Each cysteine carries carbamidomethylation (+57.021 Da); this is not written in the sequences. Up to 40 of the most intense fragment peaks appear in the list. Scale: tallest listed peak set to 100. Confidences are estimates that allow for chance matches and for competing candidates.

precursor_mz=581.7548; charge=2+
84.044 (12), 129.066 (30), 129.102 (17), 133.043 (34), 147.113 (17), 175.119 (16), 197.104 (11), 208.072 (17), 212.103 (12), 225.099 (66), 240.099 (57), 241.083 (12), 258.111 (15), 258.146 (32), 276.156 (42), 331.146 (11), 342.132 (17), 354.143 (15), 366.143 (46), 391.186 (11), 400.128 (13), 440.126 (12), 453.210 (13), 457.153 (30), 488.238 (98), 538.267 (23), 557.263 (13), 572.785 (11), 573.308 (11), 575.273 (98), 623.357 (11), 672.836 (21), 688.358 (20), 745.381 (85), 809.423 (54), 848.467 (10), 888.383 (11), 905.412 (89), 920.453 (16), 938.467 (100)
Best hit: EQCGLSPDEK
Posterior probability: 99%
Not ruled out: n/a
Mods: only the fixed ones
Calculated mass: 1161.4972 Da
Bonds covered: 8 of 9
Source protein: Transketolase (TGME49_318310, S8F9G6)
Protein's organism: Toxoplasma gondii
Observed mass: 1161.495 Da
Residues whose order the peaks leave open: E1-Q2
Assigned peaks: immonium E-H2O (84.044) | y1-H2O+ (129.102) | immonium C(cam) (133.043) | y1+ (147.113) | b2-H2O+ (240.099) | b2-NH3+ (241.083) | b2+ (258.111) | y2-H2O+ (258.146) | y2+ (276.156) | int(CGL) (331.146) | int(PDE) (342.132) | y3+ (391.186) | b3-H2O+ (400.128) | y8++ (453.210) | b4-H2O+ (457.153) | y4+ (488.238) | y5-H2O+ (557.263) | y5+ (575.273) | y6+ (688.358) | y7+ (745.381) | y8-NH3+ (888.383) | y8+ (905.412)

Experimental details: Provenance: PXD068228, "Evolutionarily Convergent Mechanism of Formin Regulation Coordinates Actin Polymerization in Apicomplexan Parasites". Sample organism: Toxoplasma gondii ME49. Recorded for this sample: strain: ME49; extract: in-gel tryptic digest. Proteins were proteolysed with trypsin. Note that the instrument was Orbitrap Eclipse.